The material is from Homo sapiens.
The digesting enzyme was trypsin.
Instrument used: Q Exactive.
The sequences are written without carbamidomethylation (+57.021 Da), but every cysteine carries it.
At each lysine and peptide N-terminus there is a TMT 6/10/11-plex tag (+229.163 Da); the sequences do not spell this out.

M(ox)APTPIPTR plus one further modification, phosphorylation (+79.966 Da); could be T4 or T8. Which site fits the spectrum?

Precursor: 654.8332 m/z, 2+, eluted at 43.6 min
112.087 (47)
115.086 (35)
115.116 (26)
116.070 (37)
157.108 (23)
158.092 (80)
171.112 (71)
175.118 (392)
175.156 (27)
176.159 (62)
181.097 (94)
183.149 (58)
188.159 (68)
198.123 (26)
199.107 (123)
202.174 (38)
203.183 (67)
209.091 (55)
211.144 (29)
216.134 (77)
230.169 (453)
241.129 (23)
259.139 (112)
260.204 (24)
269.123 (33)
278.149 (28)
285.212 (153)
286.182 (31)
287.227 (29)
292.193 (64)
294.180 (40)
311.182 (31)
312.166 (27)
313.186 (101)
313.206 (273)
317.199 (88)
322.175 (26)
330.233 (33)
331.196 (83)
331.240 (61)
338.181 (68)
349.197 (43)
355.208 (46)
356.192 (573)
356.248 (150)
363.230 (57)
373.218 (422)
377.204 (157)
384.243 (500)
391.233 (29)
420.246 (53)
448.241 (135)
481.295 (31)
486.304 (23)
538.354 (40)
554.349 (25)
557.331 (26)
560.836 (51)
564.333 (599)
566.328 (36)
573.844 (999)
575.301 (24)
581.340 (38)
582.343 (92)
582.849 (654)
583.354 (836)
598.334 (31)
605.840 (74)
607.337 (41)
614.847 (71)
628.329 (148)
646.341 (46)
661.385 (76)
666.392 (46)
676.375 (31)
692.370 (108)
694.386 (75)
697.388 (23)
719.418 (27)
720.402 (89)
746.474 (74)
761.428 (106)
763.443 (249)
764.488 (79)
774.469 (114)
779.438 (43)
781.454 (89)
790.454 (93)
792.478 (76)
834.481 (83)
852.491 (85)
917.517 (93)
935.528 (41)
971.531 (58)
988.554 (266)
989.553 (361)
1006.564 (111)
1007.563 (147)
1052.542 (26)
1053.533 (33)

M(ox)APT(ph)PIPTR, with T4 as the site. Ion evidence (y3 at 373.218, y4 at 486.304 and y5 at 583.354) fits T4, not T8.

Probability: 0.99
Annotation:
imm(R-NH3): 112.09
y1-H2O: 157.11
y1-NH3: 158.09
y1: 175.12
cleaved tag: 230.17
y2-NH3: 259.14
y3-H2O: 355.21
y3-NH3: 356.19
y3: 373.22
b1: 377.20
b2-CH4SO: 384.24
a2: 420.25
b2: 448.24
b3-CH4SO: 481.30
y4: 486.30
y5-NH3: 566.33
y5: 583.35
precursor-H3PO4 2+: 605.84
b4-H3PO4: 628.33
y6-H3PO4: 666.39
y7-H3PO4: 763.44
y8-H3PO4: 834.48
b7-H3PO4: 935.53